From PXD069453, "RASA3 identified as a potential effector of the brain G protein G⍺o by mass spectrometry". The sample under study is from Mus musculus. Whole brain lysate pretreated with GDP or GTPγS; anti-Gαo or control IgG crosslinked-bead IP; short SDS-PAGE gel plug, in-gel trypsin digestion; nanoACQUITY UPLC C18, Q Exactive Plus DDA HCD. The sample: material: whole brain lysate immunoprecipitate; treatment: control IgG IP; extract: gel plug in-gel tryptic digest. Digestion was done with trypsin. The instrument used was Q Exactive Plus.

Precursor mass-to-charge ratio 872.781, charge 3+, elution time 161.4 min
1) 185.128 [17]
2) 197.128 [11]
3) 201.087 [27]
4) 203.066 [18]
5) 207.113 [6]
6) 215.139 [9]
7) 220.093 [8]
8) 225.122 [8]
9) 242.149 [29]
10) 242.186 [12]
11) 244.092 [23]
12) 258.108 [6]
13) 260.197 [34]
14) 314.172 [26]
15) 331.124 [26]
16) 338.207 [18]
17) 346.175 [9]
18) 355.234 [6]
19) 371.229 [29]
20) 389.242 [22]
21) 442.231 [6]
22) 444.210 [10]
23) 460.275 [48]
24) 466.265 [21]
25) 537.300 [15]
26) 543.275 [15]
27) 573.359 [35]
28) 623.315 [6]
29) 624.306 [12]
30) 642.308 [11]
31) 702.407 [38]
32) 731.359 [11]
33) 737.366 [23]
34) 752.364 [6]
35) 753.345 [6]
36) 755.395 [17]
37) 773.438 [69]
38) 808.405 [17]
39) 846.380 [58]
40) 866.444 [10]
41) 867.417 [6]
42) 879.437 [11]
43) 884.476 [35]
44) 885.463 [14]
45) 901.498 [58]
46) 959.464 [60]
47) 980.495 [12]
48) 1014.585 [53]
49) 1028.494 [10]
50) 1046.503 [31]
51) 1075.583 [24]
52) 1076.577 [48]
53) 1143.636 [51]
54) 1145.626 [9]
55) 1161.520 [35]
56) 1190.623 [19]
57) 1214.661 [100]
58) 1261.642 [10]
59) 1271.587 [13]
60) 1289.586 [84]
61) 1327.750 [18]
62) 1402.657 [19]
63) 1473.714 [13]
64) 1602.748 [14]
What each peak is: internal IA at 185.13; internal AE at 201.09; internal DS at 203.07; internal QI at 242.15; b2 at 242.19; internal DQ at 244.09; y2 at 260.20; internal IAE at 314.17; internal SDQ at 331.12; b3 at 371.23; y3 at 389.24; internal QIAE at 442.23; internal LSDQ at 444.21; y4 at 460.28; b5 at 543.28; y5 at 573.36; y6 at 702.41; b7 at 731.36; b14++ at 737.37; y7 at 773.44; b8 at 846.38; y8-NH3 at 884.48; y8 at 901.50; b9 at 959.46; y9 at 1014.59; b10-H2O at 1028.49; b10 at 1046.50; y10 at 1143.64; b11 at 1161.52; y11 at 1214.66; b12-H2O at 1271.59; b12 at 1289.59; y12 at 1327.75; b13 at 1402.66; b14 at 1473.71; b15 at 1602.75
Best match: KLEGDSTDLSDQIAELQAQ[+0.9840]IAELK
Confidence: 0.99
Formula: C111H186N28O44
Intensity explained: 77%
Bonds covered: 19 of 23